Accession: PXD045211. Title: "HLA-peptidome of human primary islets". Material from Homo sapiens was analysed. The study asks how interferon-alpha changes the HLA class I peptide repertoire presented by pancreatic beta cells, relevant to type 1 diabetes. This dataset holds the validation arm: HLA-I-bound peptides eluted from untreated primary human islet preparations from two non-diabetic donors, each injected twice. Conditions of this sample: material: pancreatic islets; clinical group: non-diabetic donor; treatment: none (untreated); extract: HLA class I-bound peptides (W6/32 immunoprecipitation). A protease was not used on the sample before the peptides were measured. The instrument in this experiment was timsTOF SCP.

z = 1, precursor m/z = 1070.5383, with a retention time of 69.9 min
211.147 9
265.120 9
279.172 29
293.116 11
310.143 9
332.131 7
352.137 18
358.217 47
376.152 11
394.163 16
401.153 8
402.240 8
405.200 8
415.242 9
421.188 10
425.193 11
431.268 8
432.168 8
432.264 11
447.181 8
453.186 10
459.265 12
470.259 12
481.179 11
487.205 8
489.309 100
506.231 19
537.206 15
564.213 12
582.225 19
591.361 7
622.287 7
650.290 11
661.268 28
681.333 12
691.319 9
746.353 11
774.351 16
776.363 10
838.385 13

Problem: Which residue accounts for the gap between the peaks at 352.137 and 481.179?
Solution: The gap comes to 129.042. The residue that fits is glutamate (E), residue mass 129.043.

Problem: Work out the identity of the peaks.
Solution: 279.172 = y2 +FL | 489.309 = y4 +PL | 352.137 = b3 +GMY | 481.179 = b4 +E | 582.225 = b5 +T | 564.213 = b5-H2O | 661.268 = b6-H2O | 774.351 = b7-H2O | 453.186 = a4 | 358.217 = internal PLF | 376.152 = internal YET-H2O | 394.163 = internal YET | 459.265 = internal TPLF

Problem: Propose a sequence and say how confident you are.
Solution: {"GMYETPLFL": "99%"}

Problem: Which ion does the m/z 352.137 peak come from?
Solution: The ion b3 gives the peak at m/z 352.137; it corresponds to the first 3 residues (GMY), charge 1+.